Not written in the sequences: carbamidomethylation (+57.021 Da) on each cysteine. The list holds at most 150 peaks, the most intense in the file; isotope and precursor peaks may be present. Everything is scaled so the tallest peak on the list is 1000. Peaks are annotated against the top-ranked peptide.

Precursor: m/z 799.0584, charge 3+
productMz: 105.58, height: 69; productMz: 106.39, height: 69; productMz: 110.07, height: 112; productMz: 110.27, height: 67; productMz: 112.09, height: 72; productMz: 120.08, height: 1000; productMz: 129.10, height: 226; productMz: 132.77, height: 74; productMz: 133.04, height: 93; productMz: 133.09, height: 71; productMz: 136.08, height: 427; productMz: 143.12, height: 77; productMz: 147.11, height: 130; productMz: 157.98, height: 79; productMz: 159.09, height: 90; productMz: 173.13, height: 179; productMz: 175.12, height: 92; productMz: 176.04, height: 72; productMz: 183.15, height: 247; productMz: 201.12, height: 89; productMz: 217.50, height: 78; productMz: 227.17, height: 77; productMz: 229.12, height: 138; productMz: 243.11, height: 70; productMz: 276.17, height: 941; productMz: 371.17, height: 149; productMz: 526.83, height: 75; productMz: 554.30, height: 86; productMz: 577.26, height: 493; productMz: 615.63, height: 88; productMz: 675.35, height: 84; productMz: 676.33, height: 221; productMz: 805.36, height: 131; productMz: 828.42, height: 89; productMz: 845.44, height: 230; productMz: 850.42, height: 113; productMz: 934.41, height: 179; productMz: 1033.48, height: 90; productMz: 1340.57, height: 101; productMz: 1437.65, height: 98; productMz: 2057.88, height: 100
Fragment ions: 175.12 y(1) +R, 276.17 y(2) +T, 577.26 y(5) +GED, 676.33 y(6) +V, 805.36 y(7) +E, 934.41 y(8) +E, 1033.48 y(9) +V, 1340.57 y(11) +CF, 845.44 b(7), 828.42 b(7)-17, 201.12 internal-VE-28, 229.12 internal-VE, 243.11 internal-QN, 371.17 internal-PIC, 120.08 imm. F, 133.04 imm. C(cam)
Best candidate: FLLQNTQPICFVEEVGEDTR
Reliability: fairly confident
Modified residues: only the fixed ones; Chemical formula: C105H163N27O35S; Mass error: +0.3 ppm; Intensity explained: 59%; Bonds covered: 9 of 19; Taxon: Trypanosoma brucei; Observed mass: 2394.153 Da; Order not shown by the fragments: F1-Q7, P8-I9, C10-F11, G16-D18

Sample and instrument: The biological source of the sample is Trypanosoma brucei. Sample conditions: material: cells; time: bloodstream form. The digesting enzyme was trypsin. Acquisition instrument: Q Exactive. The software merged each recognised isotope cluster into one peak at charge 1.